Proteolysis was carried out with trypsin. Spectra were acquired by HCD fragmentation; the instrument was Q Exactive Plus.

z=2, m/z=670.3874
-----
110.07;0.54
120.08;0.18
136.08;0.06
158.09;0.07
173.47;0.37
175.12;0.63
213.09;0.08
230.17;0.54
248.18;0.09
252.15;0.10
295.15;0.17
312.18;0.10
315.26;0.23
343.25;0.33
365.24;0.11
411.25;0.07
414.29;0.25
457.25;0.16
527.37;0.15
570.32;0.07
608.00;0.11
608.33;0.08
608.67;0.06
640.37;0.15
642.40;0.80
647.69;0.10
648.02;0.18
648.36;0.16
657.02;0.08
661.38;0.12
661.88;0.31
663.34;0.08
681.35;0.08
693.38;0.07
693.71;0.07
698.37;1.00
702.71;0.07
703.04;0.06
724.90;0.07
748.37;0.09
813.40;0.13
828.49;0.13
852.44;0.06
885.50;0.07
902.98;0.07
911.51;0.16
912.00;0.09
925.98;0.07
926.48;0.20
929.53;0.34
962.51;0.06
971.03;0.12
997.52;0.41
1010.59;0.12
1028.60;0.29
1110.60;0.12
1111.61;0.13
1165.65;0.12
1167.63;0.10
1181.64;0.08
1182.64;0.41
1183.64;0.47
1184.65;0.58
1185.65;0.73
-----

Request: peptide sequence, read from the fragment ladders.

The 2+ precursor ion, m/z 670.3874, has neutral mass 1338.760 Da.

Take water plus a proton (19.018) as the start and read the y series from the C-terminus:
y1 175.12: +156.10 = R
y2 312.18: +137.06 = H
y3 411.25: +99.07 = V
y5 698.37: +287.12 = a gap that may be T + W (this step gives no order)
y6 813.40: +115.03 = D
y7 926.48: +113.08 = L/I
y8 997.52: +71.04 = A
Taking the last y ion from MH+ leaves 342.25 = L/I with the terminal +229.16

Reading from the N-terminal end, the b series starts at a proton (1.007):
b1 343.25: +342.24 = L/I with the terminal +229.16
b2 414.29: +71.04 = A
b3 527.37: +113.08 = L/I
b4 642.40: +115.03 = D
b5 828.49: +186.09 = W
b6 929.53: +101.04 = T
b7 1028.60: +99.07 = V
b8 1165.65: +137.05 = H
The gap from the last b ion to the whole peptide (MH+, less water) is 156.11, which corresponds to R

Record: peptide (+229.16)-LALDWTVHR, matched; mass 1338.761 Da, calculated. Telling L from I takes more than these masses.

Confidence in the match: 99%
Labelled peaks: immonium H (110.07); y1-NH3 (158.09); y1 (175.12); cleaved tag (230.17); y2-NH3 (295.15); y2 (312.18); a1 (315.26); b1 (343.25); y3 (411.25); b2 (414.29); b3 (527.37); b4 (642.40); prec-H2O++ (661.38); prec-NH3++ (661.88); y5-NH3 (681.35); y5 (698.37); y6 (813.40); b5 (828.49); b6-H2O (911.51); y7 (926.48); b6 (929.53); y8 (997.52); b7-H2O (1010.59); b7 (1028.60); b8 (1165.65)